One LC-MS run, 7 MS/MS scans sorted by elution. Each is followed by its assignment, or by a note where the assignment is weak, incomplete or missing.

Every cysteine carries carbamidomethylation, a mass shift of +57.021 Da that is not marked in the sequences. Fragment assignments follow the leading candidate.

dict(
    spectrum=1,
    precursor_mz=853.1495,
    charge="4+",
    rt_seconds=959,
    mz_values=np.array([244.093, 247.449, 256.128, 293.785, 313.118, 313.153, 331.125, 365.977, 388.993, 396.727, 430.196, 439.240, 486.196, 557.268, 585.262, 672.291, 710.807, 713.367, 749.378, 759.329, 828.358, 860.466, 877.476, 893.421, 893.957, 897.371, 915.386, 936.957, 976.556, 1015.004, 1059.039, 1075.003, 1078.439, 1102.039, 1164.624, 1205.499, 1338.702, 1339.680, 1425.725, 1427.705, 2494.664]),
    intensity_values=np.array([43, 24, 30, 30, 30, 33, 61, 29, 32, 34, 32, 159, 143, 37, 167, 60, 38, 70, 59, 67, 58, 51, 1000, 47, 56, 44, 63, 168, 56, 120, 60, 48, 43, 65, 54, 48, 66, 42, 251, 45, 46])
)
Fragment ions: y8 at 877.48, y8^2 at 439.24, y9 at 976.56, y11 at 1164.62, y13 at 1338.70, y14 at 1425.73, y14^2 at 713.37, y19^2 at 936.96, y21^2 at 1015.00, y23^2 at 1102.04, b5 at 486.20, b6 at 585.26, b7 at 672.29, b8 at 759.33, b13 at 1205.50, b3-H2O at 244.09, b4-H2O at 331.13, b9-H2O at 828.36, b10-H2O at 915.39, a6 at 557.27
Call: SSSSHVSSSSSGQSSGVSSSSVSSSSTVPSSTTTRK isolated at M+2 (0.90)
Intensity explained: 76%; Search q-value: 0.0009; Taxon: Salmo salar

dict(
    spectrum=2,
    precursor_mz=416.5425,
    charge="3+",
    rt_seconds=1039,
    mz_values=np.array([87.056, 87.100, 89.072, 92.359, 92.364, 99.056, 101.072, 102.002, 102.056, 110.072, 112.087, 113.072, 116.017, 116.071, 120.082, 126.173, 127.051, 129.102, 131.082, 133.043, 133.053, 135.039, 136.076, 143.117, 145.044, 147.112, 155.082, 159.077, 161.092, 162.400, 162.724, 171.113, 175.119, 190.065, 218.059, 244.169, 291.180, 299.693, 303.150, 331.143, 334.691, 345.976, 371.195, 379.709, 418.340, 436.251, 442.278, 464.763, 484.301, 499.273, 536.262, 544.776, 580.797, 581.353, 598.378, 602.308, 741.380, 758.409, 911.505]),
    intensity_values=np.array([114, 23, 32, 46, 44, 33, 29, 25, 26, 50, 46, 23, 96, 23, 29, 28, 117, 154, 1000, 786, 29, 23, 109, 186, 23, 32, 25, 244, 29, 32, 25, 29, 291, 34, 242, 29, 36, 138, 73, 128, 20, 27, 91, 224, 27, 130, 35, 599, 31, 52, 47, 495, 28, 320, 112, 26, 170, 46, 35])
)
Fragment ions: y1 at 175.12, y5 at 598.38, y5^2 at 299.69, y6 at 758.41, y6^2 at 379.71, y7^2 at 436.25, y8^2 at 464.76, y9^2 at 544.78, b2 at 159.08, y4-NH3 at 484.30, y5-NH3 at 581.35, y5-NH3^2 at 291.18, y6-NH3 at 741.38, y6-NH3^2 at 371.20, y9-NH3^2 at 536.26, a2 at 131.08, int GI-CO at 143.12, int PG at 155.08, int GI at 171.11, int CG-CO at 190.07, int CG at 218.06, int CGI at 331.14, imm R-NH3 at 112.09, imm C(cam) at 133.04
Call: SACGICPGRLR isolated at M+1 (0.99)
Intensity explained: 78%; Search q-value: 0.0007

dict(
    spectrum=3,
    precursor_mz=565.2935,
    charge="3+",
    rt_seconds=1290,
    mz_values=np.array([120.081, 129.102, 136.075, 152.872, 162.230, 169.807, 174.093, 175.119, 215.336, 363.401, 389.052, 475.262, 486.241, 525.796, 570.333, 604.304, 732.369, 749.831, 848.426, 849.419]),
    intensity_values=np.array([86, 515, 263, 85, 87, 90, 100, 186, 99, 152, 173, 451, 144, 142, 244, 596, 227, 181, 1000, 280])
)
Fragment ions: y1 at 175.12, y4 at 475.26, y5 at 604.30, y6 at 732.37, b5 at 570.33, b7 at 848.43, imm Y at 136.08
Call: LRAQTYDLQESNVR isolated at M+1 (0.90)
Intensity explained: 58%; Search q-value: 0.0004

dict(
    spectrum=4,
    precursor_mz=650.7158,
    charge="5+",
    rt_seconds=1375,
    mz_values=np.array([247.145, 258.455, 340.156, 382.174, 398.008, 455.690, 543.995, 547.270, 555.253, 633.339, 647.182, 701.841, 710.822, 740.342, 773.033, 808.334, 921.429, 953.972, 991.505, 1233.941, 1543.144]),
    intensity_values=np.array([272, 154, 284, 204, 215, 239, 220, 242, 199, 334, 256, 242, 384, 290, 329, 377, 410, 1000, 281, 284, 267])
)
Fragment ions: y6 at 808.33, y7 at 921.43, y15^2 at 953.97, y11-NH3^2 at 701.84, b12-H2O^2 at 710.82
Call: YKPANNQVECHPYLNQEKLINYCHSK isolated at M+2 (0.60)

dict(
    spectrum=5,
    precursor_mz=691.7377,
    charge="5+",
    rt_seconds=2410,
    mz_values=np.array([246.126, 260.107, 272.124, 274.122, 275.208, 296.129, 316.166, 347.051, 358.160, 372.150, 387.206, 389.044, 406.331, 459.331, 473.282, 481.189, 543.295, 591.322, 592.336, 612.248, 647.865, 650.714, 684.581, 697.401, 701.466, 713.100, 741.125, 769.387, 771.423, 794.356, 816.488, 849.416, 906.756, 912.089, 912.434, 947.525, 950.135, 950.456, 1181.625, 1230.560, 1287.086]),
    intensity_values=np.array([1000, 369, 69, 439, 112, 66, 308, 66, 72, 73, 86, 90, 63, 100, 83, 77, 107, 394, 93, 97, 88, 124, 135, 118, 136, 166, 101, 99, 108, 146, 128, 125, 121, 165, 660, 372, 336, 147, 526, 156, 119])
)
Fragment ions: y2 at 275.21, y4 at 459.33, y6 at 701.47, y7 at 816.49, y8 at 947.53, y10 at 1181.63, y10^2 at 591.32, y11^2 at 647.87, y20^3 at 769.39, y24^3 at 912.09, b3-H2O at 316.17, int AAE at 272.12, int DIE at 358.16, int DQQ at 372.15, int CIL at 387.21, int PHMD at 481.19
Call: FSVCILGDQQHCDEAKAAELPHMDIEALKK isolated at M+1 (0.90)
Intensity explained: 36%; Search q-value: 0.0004

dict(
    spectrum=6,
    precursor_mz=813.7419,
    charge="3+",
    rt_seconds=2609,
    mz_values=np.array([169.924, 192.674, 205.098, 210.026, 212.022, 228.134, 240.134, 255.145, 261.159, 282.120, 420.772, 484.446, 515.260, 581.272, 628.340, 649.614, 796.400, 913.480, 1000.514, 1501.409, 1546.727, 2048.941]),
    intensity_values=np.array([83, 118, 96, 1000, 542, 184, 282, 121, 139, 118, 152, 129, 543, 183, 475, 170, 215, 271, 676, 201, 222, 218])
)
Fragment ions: y5 at 515.26, y6 at 628.34, y9 at 913.48, y10 at 1000.51, y15 at 1546.73, y8-H2O at 796.40, b2-H2O at 240.13, int FG at 205.10, int GAV at 228.13, int FL at 261.16, int SGH at 282.12
Call: EKFGAVFLWDTGSSVGEISGHSK isolated at M+1 (0.60)

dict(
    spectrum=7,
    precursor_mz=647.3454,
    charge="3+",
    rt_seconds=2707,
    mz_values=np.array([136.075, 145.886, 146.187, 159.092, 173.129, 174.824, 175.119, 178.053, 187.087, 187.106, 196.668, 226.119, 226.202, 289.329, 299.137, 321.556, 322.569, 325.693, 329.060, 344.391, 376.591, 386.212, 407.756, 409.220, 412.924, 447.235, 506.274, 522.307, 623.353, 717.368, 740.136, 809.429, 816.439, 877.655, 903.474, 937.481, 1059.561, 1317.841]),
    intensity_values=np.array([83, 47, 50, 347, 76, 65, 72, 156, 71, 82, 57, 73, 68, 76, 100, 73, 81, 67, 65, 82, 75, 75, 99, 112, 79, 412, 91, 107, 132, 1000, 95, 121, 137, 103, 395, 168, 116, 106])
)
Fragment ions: y1 at 175.12, y4 at 506.27, y6 at 717.37, y7 at 816.44, y8 at 903.47, y10 at 1059.56, b4 at 409.22, b5 at 522.31, b6 at 623.35, b7 at 809.43, int VS at 187.11, int PNS at 299.14, imm W at 159.09
Call: HTVAITWAGVSVPNSPFR isolated at M+1 (0.99)
Intensity explained: 54%; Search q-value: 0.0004; Taxon: Salmo salar

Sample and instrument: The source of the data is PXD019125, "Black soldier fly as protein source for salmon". Taxonomy: Salmo salar. Sample conditions: material: skin mucus; time: 7 weeks of feeding. The protease used was trypsin. Instrument and fragmentation method: Q Exactive, HCD.